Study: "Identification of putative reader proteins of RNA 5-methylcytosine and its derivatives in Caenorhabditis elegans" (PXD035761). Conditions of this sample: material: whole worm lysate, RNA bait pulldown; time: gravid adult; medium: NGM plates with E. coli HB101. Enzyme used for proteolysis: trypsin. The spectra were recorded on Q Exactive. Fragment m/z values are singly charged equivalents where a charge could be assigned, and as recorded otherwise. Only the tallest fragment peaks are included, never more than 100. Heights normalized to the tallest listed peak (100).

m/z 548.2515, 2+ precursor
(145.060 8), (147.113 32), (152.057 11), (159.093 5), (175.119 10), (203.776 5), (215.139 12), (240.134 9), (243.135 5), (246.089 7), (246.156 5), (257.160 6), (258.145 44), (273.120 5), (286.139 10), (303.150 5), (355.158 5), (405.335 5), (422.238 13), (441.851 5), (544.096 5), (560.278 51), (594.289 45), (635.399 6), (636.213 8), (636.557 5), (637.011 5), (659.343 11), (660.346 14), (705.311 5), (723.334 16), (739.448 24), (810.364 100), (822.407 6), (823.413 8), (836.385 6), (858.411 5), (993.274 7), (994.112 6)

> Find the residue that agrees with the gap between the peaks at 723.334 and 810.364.
Gap 87.030: serine (S), residue mass 87.032.

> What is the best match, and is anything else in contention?
DGLSEGDFQK
Posterior probability: 99%

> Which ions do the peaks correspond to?
145.06 a2, 147.11 y1, 257.16 y2-18, 258.15 a3, 286.14 b3, 355.16 b4-18, 422.24 y3, 594.29 y5, 705.31 y6-18, 723.33 y6, 810.36 y7

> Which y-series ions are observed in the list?
y1, y3, y5, y6 and y7.

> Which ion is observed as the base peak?
The signal at m/z 810.364 corresponds to y7, namely the last 7 residues (SEGDFQK), charge 1+.

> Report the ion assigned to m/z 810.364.
m/z 810.364: y7, the last 7 residues (SEGDFQK), charge 1+.